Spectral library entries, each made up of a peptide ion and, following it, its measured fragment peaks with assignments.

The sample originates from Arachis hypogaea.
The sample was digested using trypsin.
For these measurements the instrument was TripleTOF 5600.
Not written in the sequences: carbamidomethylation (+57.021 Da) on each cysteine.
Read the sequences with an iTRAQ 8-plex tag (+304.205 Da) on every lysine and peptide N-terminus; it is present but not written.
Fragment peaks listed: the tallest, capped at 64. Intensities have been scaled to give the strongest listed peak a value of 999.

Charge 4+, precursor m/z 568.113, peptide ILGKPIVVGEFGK
m/z 102.055 (I=54) "Imm-E"
m/z 129.104 (I=50)
m/z 136.076 (I=114)
m/z 139.087 (I=183)
m/z 141.094 (I=189)
m/z 143.103 (I=176)
m/z 145.101 (I=99)
m/z 147.108 (I=237)
m/z 149.116 (I=137)
m/z 157.098 (I=113)
m/z 159.105 (I=104)
m/z 163.109 (I=68)
m/z 183.149 (I=327)
m/z 187.071 (I=63) "int. GE"
m/z 201.184 (I=445)
m/z 203.184 (I=244)
m/z 205.192 (I=257)
m/z 211.145 (I=152)
m/z 219.195 (I=261)
m/z 221.193 (I=146)
m/z 223.201 (I=225)
m/z 231.113 (I=54)
m/z 286.136 (I=53)
m/z 304.230 (I=59)
m/z 305.208 (I=64)
m/z 305.210 (I=347) "intact tag"
m/z 310.216 (I=71)
m/z 376.240 (I=53)
m/z 376.253 (I=75)
m/z 388.281 (I=83)
m/z 390.297 (I=134) "a1"
m/z 417.290 (I=48)
m/z 418.295 (I=739) "b1"
m/z 451.314 (I=227) "y1"
m/z 451.333 (I=71)
m/z 490.322 (I=86)
m/z 491.273 (I=84)
m/z 508.336 (I=703) "y2"
m/z 509.360 (I=80)
m/z 510.346 (I=61)
m/z 518.317 (I=48)
m/z 531.369 (I=163)
m/z 531.386 (I=163) "b2"
m/z 564.405 (I=53)
m/z 588.404 (I=136) "b3"
m/z 603.402 (I=82)
m/z 605.427 (I=123)
m/z 655.392 (I=101)
m/z 655.411 (I=168) "y3"
m/z 716.498 (I=69)
m/z 802.518 (I=51)
m/z 813.563 (I=60)
m/z 841.461 (I=99) "y5"
m/z 841.488 (I=76)
m/z 992.701 (I=76) "a4"
m/z 1020.693 (I=999) "b4"
m/z 1117.761 (I=60) "b5"
m/z 1202.840 (I=189) "a6"
m/z 1230.832 (I=393) "b6"
m/z 1301.918 (I=54)
m/z 1329.901 (I=233) "b7"
m/z 1428.986 (I=56) "b8"
m/z 1615.054 (I=68) "b10"
m/z 1700.989 (I=95)
Assignment confidence: very strong

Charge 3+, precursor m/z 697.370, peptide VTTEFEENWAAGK
m/z 110.072 (I=276)
m/z 130.064 (I=344)
m/z 132.081 (I=244)
m/z 136.076 (I=372)
m/z 138.036 (I=146)
m/z 139.087 (I=152)
m/z 141.101 (I=152)
m/z 143.102 (I=338)
m/z 145.106 (I=427)
m/z 147.108 (I=219)
m/z 159.092 (I=999) "Imm-W"
m/z 161.110 (I=180)
m/z 185.090 (I=197)
m/z 201.183 (I=942)
m/z 203.182 (I=315)
m/z 219.193 (I=630)
m/z 221.196 (I=349)
m/z 223.201 (I=158)
m/z 259.094 (I=146)
m/z 304.222 (I=130)
m/z 305.210 (I=585) "intact tag"
m/z 323.216 (I=367)
m/z 361.194 (I=152)
m/z 364.223 (I=96)
m/z 376.282 (I=96) "a1"
m/z 404.260 (I=190)
m/z 404.281 (I=706) "b1"
m/z 419.253 (I=103)
m/z 451.306 (I=281)
m/z 451.322 (I=631) "y1"
m/z 505.329 (I=131) "b2"
m/z 508.333 (I=490) "y2"
m/z 508.353 (I=191)
m/z 518.326 (I=114)
m/z 550.388 (I=253)
m/z 553.360 (I=125)
m/z 562.353 (I=129) "y3-NH3"
m/z 579.382 (I=581) "y3"
m/z 580.364 (I=169)
m/z 588.345 (I=107)
m/z 588.367 (I=208) "b3-H2O"
m/z 606.376 (I=267) "b3"
m/z 606.398 (I=102)
m/z 650.407 (I=197) "y4"
m/z 650.441 (I=162)
m/z 656.395 (I=101)
m/z 661.346 (I=102)
m/z 691.377 (I=146) "precursor-H2O^3"
m/z 727.441 (I=103)
m/z 728.447 (I=118)
m/z 735.413 (I=371) "b4"
m/z 735.437 (I=309)
m/z 736.397 (I=112)
m/z 833.514 (I=191)
m/z 882.478 (I=308) "b5"
m/z 959.519 (I=106)
m/z 1011.528 (I=175) "b6"
m/z 1141.571 (I=140)
m/z 1220.745 (I=129)
m/z 1254.607 (I=250) "b8"
m/z 1254.636 (I=228)
m/z 1254.663 (I=185)
m/z 1349.852 (I=196)
m/z 2104.272 (I=173)
Assignment confidence: very strong

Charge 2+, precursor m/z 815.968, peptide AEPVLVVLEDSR
m/z 110.071 (I=184)
m/z 136.076 (I=369)
m/z 138.036 (I=191)
m/z 141.096 (I=281)
m/z 143.104 (I=241)
m/z 145.096 (I=134)
m/z 145.107 (I=146)
m/z 147.108 (I=184)
m/z 163.109 (I=191)
m/z 169.095 (I=140)
m/z 175.119 (I=255) "y1"
m/z 201.122 (I=166)
m/z 201.180 (I=666)
m/z 203.183 (I=223)
m/z 219.190 (I=547)
m/z 221.195 (I=186)
m/z 255.087 (I=836)
m/z 257.091 (I=191)
m/z 259.091 (I=191)
m/z 262.149 (I=756) "y2"
m/z 262.164 (I=168)
m/z 304.160 (I=165)
m/z 304.231 (I=101)
m/z 305.212 (I=255) "intact tag"
m/z 310.215 (I=134)
m/z 323.215 (I=129)
m/z 354.151 (I=180)
m/z 354.169 (I=97)
m/z 362.233 (I=122)
m/z 376.246 (I=401) "b1"
m/z 377.169 (I=98)
m/z 404.270 (I=114)
m/z 404.290 (I=108)
m/z 409.283 (I=127) "int. PVLV"
m/z 418.292 (I=167)
m/z 436.251 (I=138)
m/z 451.313 (I=453)
m/z 451.328 (I=338)
m/z 475.316 (I=107)
m/z 477.295 (I=102) "a2"
m/z 505.292 (I=449) "b2"
m/z 506.212 (I=95) "y4"
m/z 508.343 (I=96)
m/z 564.399 (I=107)
m/z 637.369 (I=96)
m/z 645.411 (I=104)
m/z 701.401 (I=109) "b4"
m/z 718.381 (I=107) "y6"
m/z 734.435 (I=114)
m/z 762.433 (I=120)
m/z 791.339 (I=121)
m/z 808.477 (I=121)
m/z 866.491 (I=100)
m/z 904.500 (I=179)
m/z 909.513 (I=122)
m/z 979.411 (I=140)
m/z 1126.647 (I=643) "y10"
m/z 1255.685 (I=120) "y11"
m/z 1255.719 (I=152)
m/z 1326.717 (I=348)
m/z 1326.746 (I=261)
m/z 1629.791 (I=100)
m/z 1629.950 (I=442)
m/z 1630.905 (I=999)
Assignment confidence: very strong

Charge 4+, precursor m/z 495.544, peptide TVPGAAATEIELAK
m/z 102.054 (I=89) "Imm-E"
m/z 129.100 (I=85)
m/z 130.085 (I=103)
m/z 141.098 (I=124)
m/z 143.099 (I=110)
m/z 143.110 (I=96)
m/z 145.096 (I=96)
m/z 145.110 (I=89)
m/z 147.106 (I=117)
m/z 155.080 (I=285)
m/z 163.108 (I=86)
m/z 197.126 (I=96)
m/z 201.181 (I=619)
m/z 203.180 (I=106)
m/z 213.093 (I=75)
m/z 215.119 (I=82)
m/z 215.138 (I=127)
m/z 219.192 (I=360)
m/z 221.191 (I=103)
m/z 226.117 (I=495) "int. PGA"
m/z 231.097 (I=82)
m/z 243.138 (I=137)
m/z 244.137 (I=89)
m/z 297.157 (I=286) "int. PGAA"
m/z 304.167 (I=75)
m/z 305.208 (I=133)
m/z 305.211 (I=199) "intact tag"
m/z 340.200 (I=75)
m/z 355.167 (I=79)
m/z 362.228 (I=228)
m/z 362.244 (I=106)
m/z 362.267 (I=113)
m/z 363.168 (I=86)
m/z 368.192 (I=179) "int. PGAAA"
m/z 376.241 (I=76)
m/z 388.248 (I=999)
m/z 392.240 (I=86)
m/z 406.259 (I=583) "b1"
m/z 451.228 (I=149)
m/z 451.315 (I=711) "y1"
m/z 459.318 (I=88)
m/z 477.326 (I=127) "a2"
m/z 487.310 (I=202) "b2-H2O"
m/z 487.331 (I=79)
m/z 505.323 (I=580) "b2"
m/z 506.340 (I=79)
m/z 522.331 (I=133)
m/z 522.353 (I=487) "y2"
m/z 522.380 (I=99)
m/z 564.397 (I=80)
m/z 580.261 (I=72)
m/z 580.278 (I=113)
m/z 598.278 (I=209)
m/z 635.429 (I=166) "y3"
m/z 659.401 (I=165) "b4"
m/z 711.367 (I=94)
m/z 730.432 (I=169)
m/z 730.440 (I=85) "b5"
m/z 730.460 (I=103)
m/z 737.513 (I=90)
m/z 764.473 (I=83) "y4"
m/z 840.434 (I=75)
m/z 872.516 (I=112) "b7"
m/z 1099.670 (I=209)
Assignment confidence: very strong